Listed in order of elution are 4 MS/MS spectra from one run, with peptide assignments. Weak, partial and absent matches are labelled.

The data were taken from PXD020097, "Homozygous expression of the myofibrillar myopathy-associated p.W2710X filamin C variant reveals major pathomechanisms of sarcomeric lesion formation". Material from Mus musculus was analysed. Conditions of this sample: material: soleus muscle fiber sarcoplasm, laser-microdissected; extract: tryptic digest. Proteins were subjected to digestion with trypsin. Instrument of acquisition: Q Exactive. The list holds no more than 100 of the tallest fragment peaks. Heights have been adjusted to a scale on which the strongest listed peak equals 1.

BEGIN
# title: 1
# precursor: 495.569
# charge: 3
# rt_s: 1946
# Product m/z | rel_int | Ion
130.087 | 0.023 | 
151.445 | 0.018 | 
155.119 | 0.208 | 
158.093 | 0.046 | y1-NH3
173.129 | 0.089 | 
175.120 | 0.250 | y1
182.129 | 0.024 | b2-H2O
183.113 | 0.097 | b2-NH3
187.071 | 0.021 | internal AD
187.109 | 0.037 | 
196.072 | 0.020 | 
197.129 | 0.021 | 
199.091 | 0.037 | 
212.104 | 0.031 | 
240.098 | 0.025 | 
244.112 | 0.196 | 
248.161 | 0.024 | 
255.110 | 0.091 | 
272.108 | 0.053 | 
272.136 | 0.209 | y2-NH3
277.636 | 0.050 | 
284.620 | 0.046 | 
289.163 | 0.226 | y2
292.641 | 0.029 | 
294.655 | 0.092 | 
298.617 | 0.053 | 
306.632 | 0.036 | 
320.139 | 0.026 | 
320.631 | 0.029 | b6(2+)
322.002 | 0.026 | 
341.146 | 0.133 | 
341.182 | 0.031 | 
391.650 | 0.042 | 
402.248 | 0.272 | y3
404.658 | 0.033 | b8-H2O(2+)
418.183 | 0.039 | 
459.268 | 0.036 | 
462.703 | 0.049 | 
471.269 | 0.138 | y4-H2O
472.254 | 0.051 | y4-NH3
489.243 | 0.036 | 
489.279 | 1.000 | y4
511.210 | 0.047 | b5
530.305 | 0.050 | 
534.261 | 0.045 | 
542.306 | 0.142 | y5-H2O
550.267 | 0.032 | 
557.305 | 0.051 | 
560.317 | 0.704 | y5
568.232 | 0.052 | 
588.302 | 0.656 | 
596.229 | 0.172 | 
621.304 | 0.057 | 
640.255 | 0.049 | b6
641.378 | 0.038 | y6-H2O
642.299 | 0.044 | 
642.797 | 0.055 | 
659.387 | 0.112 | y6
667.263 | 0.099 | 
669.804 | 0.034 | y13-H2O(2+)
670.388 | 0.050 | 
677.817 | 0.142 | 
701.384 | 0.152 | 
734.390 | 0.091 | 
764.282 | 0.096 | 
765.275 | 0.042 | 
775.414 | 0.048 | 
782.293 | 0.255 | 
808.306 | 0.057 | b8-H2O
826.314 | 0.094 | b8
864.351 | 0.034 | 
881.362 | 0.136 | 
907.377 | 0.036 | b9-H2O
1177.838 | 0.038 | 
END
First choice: KATDAEADVASLNR, carrying an aluminium ion in place of three protons (+23.958 Da) at an undetermined site (90%)

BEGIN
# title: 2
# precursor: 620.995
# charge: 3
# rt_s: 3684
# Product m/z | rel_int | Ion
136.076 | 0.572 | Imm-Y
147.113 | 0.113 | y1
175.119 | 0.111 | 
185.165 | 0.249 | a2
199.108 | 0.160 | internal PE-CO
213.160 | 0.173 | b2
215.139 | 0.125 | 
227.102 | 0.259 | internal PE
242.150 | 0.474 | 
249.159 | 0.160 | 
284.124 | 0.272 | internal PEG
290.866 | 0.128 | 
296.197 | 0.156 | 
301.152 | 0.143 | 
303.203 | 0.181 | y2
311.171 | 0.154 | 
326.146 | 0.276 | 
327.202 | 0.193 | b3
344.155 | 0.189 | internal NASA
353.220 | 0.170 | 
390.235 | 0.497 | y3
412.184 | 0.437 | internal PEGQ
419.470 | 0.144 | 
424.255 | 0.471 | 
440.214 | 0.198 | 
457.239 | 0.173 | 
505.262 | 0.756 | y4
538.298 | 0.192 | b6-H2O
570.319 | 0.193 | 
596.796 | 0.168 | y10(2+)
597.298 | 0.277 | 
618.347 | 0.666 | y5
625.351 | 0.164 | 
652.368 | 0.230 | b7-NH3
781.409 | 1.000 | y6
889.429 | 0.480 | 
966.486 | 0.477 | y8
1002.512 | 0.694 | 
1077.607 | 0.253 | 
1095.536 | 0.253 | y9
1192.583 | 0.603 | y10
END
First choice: VLNASAIPEGQYIDSK(+27.99)K (90%)
PTMs: formylation on K16; Calculated monoisotopic mass: 1859.9629 Da; Share of listed intensity explained: 61%; From protein: Myosin-2 (Myh2, G3UW82); Position in protein: 731-747; Species: Mus musculus; Residues the ladder does not order: V1-L2, A4-I7, G10-Q11

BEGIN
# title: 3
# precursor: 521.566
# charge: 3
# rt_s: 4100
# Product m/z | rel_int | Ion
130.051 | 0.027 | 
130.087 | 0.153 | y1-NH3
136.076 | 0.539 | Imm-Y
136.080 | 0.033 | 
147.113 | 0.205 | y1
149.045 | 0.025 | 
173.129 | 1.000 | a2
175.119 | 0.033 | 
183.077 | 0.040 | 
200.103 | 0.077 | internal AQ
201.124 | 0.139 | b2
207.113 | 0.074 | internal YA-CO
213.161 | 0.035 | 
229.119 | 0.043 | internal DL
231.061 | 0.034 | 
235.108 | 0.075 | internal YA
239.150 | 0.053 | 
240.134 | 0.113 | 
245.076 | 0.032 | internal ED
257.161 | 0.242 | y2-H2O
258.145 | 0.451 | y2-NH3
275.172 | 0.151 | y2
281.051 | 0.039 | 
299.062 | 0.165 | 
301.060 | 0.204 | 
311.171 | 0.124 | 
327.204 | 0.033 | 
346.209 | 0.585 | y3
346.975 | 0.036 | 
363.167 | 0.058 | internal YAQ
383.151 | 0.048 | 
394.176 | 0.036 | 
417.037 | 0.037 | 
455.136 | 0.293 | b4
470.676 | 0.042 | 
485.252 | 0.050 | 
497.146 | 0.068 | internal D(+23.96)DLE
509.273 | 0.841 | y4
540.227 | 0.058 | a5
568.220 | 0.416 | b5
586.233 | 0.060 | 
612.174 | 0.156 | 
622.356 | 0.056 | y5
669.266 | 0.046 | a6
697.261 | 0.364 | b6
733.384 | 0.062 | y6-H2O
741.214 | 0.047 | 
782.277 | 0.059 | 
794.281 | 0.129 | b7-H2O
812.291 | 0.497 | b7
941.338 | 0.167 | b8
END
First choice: SIDDLEDELYAQK, carrying an aluminium ion in place of three protons (+23.958 Da) at an undetermined site (90%)
From protein: Tropomyosin alpha-1 chain (Tpm1, P58771); Position in protein: 252-264; Species: Mus musculus

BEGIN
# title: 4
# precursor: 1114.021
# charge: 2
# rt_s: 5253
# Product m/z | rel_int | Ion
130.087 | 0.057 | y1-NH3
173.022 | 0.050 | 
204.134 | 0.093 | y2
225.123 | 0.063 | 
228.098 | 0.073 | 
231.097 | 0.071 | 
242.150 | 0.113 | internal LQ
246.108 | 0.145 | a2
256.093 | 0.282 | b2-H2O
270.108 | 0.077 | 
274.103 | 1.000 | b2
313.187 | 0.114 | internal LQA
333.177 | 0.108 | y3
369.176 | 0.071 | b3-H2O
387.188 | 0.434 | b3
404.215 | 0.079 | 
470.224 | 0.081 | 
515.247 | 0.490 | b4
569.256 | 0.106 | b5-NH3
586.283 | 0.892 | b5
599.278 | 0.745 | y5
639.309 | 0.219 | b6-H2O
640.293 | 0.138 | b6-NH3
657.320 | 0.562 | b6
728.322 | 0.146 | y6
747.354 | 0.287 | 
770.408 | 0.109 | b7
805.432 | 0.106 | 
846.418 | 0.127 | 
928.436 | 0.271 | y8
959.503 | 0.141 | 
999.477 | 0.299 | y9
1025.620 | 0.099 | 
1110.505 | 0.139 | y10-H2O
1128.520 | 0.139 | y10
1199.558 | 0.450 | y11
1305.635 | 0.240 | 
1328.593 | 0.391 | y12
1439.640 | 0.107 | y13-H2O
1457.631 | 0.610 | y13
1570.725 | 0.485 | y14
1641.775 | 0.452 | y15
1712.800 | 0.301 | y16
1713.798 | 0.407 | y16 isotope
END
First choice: (+57.02)-SELQAALEEAEASLEHEEGK (65%); alternatively SE(+57.02)LQAALEEAEASLEHEEGK (10%)
The peaks do not settle the modification site.